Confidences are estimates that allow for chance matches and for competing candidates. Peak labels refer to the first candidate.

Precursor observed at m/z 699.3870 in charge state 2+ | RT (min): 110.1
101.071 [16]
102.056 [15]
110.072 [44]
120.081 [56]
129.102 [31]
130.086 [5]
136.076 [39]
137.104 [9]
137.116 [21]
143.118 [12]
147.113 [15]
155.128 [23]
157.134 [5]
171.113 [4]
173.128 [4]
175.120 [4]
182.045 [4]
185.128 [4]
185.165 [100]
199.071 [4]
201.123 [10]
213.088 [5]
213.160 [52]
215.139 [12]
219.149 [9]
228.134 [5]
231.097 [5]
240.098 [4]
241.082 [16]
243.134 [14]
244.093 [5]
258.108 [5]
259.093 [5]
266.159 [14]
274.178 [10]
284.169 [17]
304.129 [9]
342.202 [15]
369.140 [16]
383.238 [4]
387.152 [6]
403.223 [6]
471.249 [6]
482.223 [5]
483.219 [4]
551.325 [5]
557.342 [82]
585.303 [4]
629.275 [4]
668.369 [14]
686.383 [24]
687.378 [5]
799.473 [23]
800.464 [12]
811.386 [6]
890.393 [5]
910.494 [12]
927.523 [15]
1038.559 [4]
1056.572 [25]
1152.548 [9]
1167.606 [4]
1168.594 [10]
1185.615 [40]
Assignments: 175.120 -> y1, 185.128 -> a2, 101.071 -> imm(Q), 102.056 -> imm(E)
Possible peptides: {"(ac)-AVEEQLERILR": "50%"}

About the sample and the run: The sample under study is from Homo sapiens. The sample: material: formalin-fixed paraffin-embedded tumor tissue; clinical group: diffuse large B-cell lymphoma; mixed: patient tumor and super-SILAC cell line standard; extract: tryptic peptides, strong anion exchange fractionation. For these spectra the fragmentation method was HCD.